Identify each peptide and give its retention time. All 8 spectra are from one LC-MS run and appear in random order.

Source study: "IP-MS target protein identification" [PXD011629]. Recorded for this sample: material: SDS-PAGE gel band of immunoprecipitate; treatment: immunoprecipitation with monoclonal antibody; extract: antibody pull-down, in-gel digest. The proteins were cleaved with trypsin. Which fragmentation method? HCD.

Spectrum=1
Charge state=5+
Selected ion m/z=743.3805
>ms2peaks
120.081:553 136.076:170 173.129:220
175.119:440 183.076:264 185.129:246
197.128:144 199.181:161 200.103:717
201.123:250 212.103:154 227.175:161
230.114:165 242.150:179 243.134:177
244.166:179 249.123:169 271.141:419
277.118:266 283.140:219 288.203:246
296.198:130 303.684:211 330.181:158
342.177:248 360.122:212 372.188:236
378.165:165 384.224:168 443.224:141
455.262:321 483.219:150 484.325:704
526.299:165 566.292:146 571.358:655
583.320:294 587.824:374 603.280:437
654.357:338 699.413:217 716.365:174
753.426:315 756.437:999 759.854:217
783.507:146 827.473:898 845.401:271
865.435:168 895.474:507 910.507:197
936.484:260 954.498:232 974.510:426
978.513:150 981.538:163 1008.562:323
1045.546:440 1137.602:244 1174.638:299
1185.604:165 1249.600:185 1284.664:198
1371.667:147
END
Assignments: 756.437: y7, 827.473: y8, 200.103: b2, 484.325: y4, 571.358: y5, 175.119: y1, 1045.546: y10, 974.510: y9, 271.141: b3, 654.357: b7, 455.262: b5, 753.426: b8, 583.320: b6, 183.076: b2-NH3, 936.484: b10-H2O, 342.177: b4, 185.129: int. AL, 288.203: y2, 372.188: int. AVNS, 954.498: b10, 699.413: y6, 910.507: y9-CH4SO, 1249.600: y12, 242.150: int. LQ, 384.224: int. QAAL, 230.114: int. AAS, 1185.604: y25-H2O²⁺, 212.103: int. AAS-H2O, 1371.667: y14-CH4SO, 566.292: b6-NH3, 197.128: int. PV
Proposed peptides: {"AQAALQAVNSVQSGNLALAASAAAVDAGM(ox)AM(ox)AGQSPVLR": "secure"}
Likely interfering peptide: VTFELTYEELLK, 2+, precursor 742.90. Ions: 201.123: b2, 895.474: y7, 1008.562: y8, 1137.602: y9, 1284.664: y10
Recorded at 55.5 min

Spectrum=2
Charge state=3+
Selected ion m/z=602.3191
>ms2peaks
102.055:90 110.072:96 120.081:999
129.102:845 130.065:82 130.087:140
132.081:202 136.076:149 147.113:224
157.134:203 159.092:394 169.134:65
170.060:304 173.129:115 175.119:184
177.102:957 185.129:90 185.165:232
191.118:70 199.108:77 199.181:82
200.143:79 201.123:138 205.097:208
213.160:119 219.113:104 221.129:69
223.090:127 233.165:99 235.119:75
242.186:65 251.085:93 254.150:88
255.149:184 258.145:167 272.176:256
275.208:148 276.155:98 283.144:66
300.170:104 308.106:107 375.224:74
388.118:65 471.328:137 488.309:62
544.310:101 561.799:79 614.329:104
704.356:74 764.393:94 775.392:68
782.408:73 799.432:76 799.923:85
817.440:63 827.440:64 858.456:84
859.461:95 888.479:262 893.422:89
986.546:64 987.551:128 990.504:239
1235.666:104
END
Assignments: 129.102: y1-H2O, 159.092: imm. W, 272.176: a2, 147.113: y1, 258.145: y2-H2O, 130.087: y1-NH3, 300.170: b2, 276.155: y2, 764.393: y6, 102.055: imm. E, 893.422: y7, 799.432: b6, 375.224: y3, 782.408: b6-NH3, 488.309: y4
Proposed peptides: {"WLIKEELEEM(ox)LVEK": "secure"}
Recorded at 48.6 min

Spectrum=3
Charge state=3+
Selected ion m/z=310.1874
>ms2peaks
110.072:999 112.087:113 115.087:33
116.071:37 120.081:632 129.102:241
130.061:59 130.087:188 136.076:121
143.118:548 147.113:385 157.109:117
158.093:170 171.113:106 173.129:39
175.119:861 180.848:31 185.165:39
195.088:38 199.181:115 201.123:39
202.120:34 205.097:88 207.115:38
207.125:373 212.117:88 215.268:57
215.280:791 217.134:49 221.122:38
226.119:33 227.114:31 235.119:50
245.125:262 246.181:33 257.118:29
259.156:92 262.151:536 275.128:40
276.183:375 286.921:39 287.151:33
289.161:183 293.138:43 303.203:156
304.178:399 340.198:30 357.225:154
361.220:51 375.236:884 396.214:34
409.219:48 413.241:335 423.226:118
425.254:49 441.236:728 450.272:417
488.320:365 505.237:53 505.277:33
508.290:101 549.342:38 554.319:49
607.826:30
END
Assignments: 110.072: imm. H, 375.236: y3, 175.119: y1, 441.236: b3, 120.081: imm. F, 262.151: y2, 304.178: b2, 276.183: a2, 488.320: y4, 413.241: a3, 245.125: y2-NH3, 158.093: y1-NH3, 357.225: y3-H2O, 423.226: b3-H2O, 157.109: y1-H2O, 112.087: imm. R-NH3, 212.117: b3-H2O²⁺, 554.319: b4, 201.123: int. LS, 173.129: int. LS-CO, 221.122: b3²⁺, 287.151: b2-NH3
Proposed peptides: {"RFHLLSR": "secure"}
Recorded at 30.7 min

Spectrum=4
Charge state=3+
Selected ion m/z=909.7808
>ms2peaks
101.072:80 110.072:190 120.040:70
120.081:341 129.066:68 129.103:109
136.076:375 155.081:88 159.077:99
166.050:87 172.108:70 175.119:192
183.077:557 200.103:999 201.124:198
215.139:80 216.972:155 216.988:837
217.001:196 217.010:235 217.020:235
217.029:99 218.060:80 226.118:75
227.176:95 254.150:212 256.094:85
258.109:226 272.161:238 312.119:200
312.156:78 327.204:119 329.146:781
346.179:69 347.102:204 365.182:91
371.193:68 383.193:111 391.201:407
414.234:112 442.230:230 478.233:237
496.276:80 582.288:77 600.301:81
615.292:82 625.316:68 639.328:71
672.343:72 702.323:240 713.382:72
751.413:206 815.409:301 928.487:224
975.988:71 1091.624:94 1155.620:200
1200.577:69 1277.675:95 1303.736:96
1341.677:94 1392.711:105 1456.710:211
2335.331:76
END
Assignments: 200.103: b2, 329.146: b3, 183.077: b2-NH3, 391.201: y3, 815.409: y7, 702.323: y6, 272.161: int. LSA, 478.233: y4, 442.230: b4, 258.109: int. QE, 928.487: y8, 254.150: int. LSA-H2O, 1456.710: y13, 751.413: y7-CH4SO, 347.102: int. GC(cam)E, 1155.620: y10, 312.119: b3-NH3, 201.124: int. LS, 110.072: imm. H, 327.204: y3-CH4SO, 414.234: a4, 129.103: y1-H2O, 1392.711: y13-CH4SO, 159.077: int. SA, 227.176: int. LL, 1091.624: y10-CH4SO, 1341.677: y12, 615.292: y5, 600.301: b6, 101.072: imm. Q, 218.060: int. GC(cam), 582.288: b6-H2O, 713.382: b7, 172.108: a2, 371.193: int. QEL
Proposed peptides: {"AQELSALLGC(cam)EVDADQVILSHSPM(ox)K": "secure"}
Recorded at 53.8 min

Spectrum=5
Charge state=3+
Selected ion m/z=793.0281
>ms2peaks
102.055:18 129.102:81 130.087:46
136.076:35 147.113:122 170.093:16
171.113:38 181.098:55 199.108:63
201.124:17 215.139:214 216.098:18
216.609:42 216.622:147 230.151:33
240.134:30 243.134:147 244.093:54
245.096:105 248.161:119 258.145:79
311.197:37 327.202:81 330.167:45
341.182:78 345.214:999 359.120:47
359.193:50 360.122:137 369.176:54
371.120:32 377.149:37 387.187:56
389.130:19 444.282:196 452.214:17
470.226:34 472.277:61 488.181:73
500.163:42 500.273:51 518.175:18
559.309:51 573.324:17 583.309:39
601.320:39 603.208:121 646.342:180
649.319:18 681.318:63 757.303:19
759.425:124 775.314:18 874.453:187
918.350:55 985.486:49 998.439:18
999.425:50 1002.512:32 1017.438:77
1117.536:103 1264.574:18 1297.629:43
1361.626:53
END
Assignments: 345.214: y3, 215.139: a2, 444.282: y4, 874.453: y8, 646.342: y6, 243.134: b2, 360.122: int. PM(ox)D, 759.425: y7, 147.113: y1, 603.208: int. PM(ox)DQD, 248.161: y2, 245.096: int. PM(ox), 1117.536: y10, 129.102: y1-H2O, 327.202: y3-H2O, 258.145: int. SGL, 488.181: int. PM(ox)DQ, 199.108: int. PT, 681.318: y12²⁺, 472.277: a5, 387.187: b4, 181.098: int. PT-H2O, 244.093: int. DQ, 369.176: b4-H2O, 1361.626: y12, 559.309: y5, 500.273: b5, 359.193: a4, 999.425: b10-NH3, 985.486: y9-NH3, 359.120: int. DQD, 130.087: y1-NH3, 330.167: b3, 1297.629: y12-CH4SO, 601.320: b6, 583.309: b6-H2O, 171.113: int. GL, 230.151: y2-H2O, 1002.512: y9, 240.134: int. SGL-H2O, 102.055: imm. E, 1264.574: y11, 998.439: b10-H2O, 649.319: y12-CH4SO²⁺, 216.098: int. TN, 573.324: a6, 201.124: int. LS
Proposed peptides: {"LESGLTNGDEPM(ox)DQDLSDVPTK": "secure"}
Recorded at 36.3 min

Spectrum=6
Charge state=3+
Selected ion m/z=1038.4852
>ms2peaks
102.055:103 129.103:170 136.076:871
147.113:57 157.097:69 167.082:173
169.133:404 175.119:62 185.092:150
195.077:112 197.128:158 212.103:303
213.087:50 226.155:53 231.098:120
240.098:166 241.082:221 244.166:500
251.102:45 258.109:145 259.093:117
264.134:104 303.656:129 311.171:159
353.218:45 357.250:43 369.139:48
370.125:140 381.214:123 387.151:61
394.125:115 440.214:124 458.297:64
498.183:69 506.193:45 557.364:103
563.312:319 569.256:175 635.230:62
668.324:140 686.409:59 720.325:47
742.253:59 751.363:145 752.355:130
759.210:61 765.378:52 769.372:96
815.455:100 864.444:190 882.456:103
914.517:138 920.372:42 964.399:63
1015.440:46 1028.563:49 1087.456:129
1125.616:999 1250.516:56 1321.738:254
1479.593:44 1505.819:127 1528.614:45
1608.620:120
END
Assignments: 1125.616: y10, 244.166: y2, 169.133: int. PV-CO, 563.312: y10²⁺, 212.103: int. PN, 1321.738: y12, 241.082: b2-H2O, 569.256: int. PNVEE, 167.082: int. PS-H2O, 129.103: y1-H2O, 240.098: int. EQ-H2O, 311.171: int. VPN, 197.128: int. PV, 185.092: int. PS, 258.109: int. EQ, 370.125: b3-H2O, 668.324: int. PNVEEV, 914.517: y8, 1505.819: y14, 440.214: int. PNVE, 381.214: int. PSPV, 231.098: a2, 1608.620: b13, 259.093: b2, 557.364: y5, 102.055: a1, 815.455: y7, 498.183: b4-H2O, 157.097: int. PS-CO, 458.297: y4, 387.151: int. EEQ, 742.253: b6-H2O, 686.409: y6, 147.113: y1, 226.155: y2-H2O, 1028.563: y9, 369.139: int. EEQ-H2O, 506.193: int. KDM(ox)D, 1479.593: b12, 357.250: y3
Proposed peptides: {"EEEQEDLTKDM(ox)DEPSPVPNVEEVTLPK": "secure"}
Recorded at 44.0 min

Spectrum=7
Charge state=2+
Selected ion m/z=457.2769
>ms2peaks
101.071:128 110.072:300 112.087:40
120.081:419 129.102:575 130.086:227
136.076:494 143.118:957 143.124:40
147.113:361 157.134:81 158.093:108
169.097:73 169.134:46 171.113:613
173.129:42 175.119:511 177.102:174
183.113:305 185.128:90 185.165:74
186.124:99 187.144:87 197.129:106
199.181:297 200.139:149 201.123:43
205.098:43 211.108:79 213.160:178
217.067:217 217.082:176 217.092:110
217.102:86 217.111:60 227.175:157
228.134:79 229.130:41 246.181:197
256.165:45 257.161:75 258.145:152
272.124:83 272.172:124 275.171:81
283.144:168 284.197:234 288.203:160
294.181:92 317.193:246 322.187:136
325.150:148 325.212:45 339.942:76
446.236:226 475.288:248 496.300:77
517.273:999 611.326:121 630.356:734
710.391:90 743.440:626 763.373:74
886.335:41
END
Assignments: 517.273: y5, 143.118: a2, 630.356: y6, 743.440: y7, 171.113: b2, 175.119: y1, 199.181: int. LL-CO, 317.193: y3, 284.197: b3, 446.236: y4, 213.160: int. VL, 227.175: int. LL, 158.093: y1-NH3, 185.128: int. LA, 272.124: int. AEA, 157.134: int. LA-CO, 185.165: int. VL-CO, 229.130: y2-NH3, 112.087: imm. R-NH3
Proposed peptides: {"AVLLAEAAR": "secure"}
Recorded at 35.2 min

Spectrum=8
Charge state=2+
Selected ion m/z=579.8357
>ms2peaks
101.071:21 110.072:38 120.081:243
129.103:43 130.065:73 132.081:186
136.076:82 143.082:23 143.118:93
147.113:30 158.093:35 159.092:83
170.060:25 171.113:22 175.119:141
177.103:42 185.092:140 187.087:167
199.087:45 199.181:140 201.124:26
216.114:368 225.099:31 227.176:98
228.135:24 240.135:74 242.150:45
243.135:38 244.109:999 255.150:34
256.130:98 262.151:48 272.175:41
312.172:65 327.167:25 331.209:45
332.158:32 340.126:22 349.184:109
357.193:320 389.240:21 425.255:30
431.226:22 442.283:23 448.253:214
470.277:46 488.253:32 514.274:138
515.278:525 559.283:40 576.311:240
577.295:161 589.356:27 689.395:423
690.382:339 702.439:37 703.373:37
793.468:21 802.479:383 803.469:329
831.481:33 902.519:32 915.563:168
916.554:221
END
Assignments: 244.109: b2, 689.395: y6, 802.479: y7, 216.114: a2, 357.193: b3, 576.311: y5, 448.253: y4, 915.563: y8, 175.119: y1, 199.181: int. LL-CO, 349.184: y3, 227.176: int. LL, 159.092: imm. W, 262.151: y2, 470.277: b4, 242.150: int. LQ, 559.283: y5-NH3, 158.093: y1-NH3, 332.158: y3-NH3, 228.135: int. QV, 442.283: a4, 431.226: y4-NH3, 101.071: imm. Q, 793.468: b7-NH3
Proposed peptides: {"GWLLLQVSSR": "secure"}
Recorded at 53.9 min